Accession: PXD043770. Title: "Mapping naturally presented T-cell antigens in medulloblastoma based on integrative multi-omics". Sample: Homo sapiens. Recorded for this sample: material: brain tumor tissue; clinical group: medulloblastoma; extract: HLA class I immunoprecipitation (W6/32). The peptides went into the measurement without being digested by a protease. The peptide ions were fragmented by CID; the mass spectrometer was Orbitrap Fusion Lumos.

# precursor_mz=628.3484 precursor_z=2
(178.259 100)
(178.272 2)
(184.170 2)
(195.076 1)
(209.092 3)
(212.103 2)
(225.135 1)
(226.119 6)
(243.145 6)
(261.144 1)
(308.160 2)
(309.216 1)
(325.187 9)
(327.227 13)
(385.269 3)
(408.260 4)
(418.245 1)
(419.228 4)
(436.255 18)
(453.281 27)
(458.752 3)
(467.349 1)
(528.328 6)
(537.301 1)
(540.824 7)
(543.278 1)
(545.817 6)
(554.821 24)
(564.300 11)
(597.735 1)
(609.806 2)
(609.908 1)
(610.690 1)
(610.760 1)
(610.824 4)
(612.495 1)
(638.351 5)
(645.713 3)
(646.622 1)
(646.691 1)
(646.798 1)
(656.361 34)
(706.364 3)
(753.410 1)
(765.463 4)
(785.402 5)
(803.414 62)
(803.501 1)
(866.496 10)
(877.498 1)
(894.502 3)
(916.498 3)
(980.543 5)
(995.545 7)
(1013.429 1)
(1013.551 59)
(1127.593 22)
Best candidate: KNPLPSKETIE
P(correct): 0.99
Lower-ranked matches: none in contention
Elemental formula: C55H94N14O19
Monoisotopic mass: 1254.6820 Da
Precursor error: +0.2 ppm
Share of listed intensity explained: 62%
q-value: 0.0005
Species: Homo sapiens
Observed mass: 1254.682 Da
Order not fixed by the main ion series: S6-K7
Peak assignments:
* 803.41 = y7
* 1013.55 = y9
* 656.36 = int. PSKETI
* 453.28 = b4
* 554.82 = b10^2
* 1127.59 = y10
* 436.26 = b4-NH3
* 564.30 = y10^2
* 325.19 = int. NPL
* 995.55 = b9
* 243.15 = b2
* 226.12 = b2-NH3
* 545.82 = b10-H2O^2
* 785.40 = y7-H2O
* 765.46 = b7
* 706.36 = y6
* 916.50 = y8
* 894.50 = b8
* 458.75 = y8^2
* 212.10 = int. NP
* 543.28 = int. PSKET
* 261.14 = y2
* 225.14 = b2-H2O